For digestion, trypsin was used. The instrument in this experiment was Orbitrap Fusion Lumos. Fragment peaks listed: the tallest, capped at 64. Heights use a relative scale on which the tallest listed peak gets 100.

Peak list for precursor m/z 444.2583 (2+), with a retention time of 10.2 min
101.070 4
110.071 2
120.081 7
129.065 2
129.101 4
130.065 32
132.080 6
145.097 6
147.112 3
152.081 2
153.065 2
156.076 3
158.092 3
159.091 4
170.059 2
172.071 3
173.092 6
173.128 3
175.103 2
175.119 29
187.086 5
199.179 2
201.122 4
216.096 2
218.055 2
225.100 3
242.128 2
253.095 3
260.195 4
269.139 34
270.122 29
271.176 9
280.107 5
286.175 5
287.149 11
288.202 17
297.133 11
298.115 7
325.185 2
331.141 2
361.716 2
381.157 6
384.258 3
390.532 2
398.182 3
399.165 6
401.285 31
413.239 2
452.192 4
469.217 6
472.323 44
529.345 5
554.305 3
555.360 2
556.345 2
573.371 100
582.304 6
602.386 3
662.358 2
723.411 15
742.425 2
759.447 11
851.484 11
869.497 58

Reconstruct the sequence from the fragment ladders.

Given a precursor m/z of 444.2583 and a charge of 2+, the neutral mass equals 886.502 Da.

The y series goes from the C-terminus, and its starting value is water plus a proton (19.018):
y1 175.119: +156.101 = R
y2 288.202: +113.083 = L/I
y3 401.285: +113.083 = L/I
y4 472.323: +71.038 = A
y5 573.371: +101.048 = T
y6 759.447: +186.076 = W
Intact peptide (MH+) less the final y ion: 128.06 = Q

QWTALIR, calculated mass 886.502 Da, is the peptide that was matched. Note that the steps do not separate L from I.

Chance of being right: 99%
What each peak is: y5 at 573.371, y4 at 472.323, y3 at 401.285, y1 at 175.119, y2 at 288.202, y6 at 759.447, b2-H2O at 297.133, a2 at 287.149, y2-NH3 at 271.176, b2-NH3 at 298.115, b5-H2O at 582.304, b3-NH3 at 399.165, b4-H2O at 469.217, int. TA at 173.092, int. TA-CO at 145.097, int. TAL at 286.175, W immonium at 159.091, a1 at 101.070, y1-NH3 at 158.092, y3-NH3 at 384.258, b3-H2O at 398.182, y5-H2O at 555.360, y5-NH3 at 556.345, y6-NH3 at 742.425